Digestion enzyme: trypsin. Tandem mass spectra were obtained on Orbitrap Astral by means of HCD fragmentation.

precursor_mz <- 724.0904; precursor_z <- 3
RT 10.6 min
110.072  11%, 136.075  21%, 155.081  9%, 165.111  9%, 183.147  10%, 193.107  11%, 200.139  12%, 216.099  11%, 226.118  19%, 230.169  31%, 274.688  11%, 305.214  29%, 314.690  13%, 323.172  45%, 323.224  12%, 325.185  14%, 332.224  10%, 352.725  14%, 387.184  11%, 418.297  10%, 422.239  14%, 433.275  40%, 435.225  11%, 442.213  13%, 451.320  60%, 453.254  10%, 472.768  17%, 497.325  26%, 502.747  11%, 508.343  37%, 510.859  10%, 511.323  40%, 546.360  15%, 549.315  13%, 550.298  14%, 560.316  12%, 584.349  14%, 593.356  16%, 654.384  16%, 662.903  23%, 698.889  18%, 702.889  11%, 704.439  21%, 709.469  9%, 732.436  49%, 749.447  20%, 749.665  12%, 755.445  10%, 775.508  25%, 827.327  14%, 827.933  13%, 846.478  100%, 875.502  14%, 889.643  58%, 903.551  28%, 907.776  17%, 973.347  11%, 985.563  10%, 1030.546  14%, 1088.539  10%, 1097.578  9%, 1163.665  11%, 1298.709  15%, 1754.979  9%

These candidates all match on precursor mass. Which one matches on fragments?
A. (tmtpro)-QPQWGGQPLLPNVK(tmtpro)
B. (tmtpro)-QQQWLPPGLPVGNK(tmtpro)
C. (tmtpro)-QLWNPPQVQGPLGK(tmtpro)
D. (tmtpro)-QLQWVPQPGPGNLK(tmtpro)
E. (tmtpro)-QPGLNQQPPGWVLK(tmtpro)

Which one? C, (tmtpro)-QLWNPPQVQGPLGK(tmtpro). Matched fragment ions of the b and y series: 2 for A, 2 for B, 9 for C, 3 for D and 2 for E.

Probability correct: 99%
Fragment matches: 451.320 is y1 | 508.343 is y2 | 775.508 is y5 | 903.551 is y6 | 662.903 is y10++ | 433.275 is b1 | 546.360 is b2 | 732.436 is b3 | 846.478 is b4 | 654.384 is y10-NH3++ | 704.439 is a3 | 323.172 is internal PPQ | 325.185 is internal PQV | 422.239 is internal PPQV | 550.298 is internal PPQVQ | 305.214 is tag ion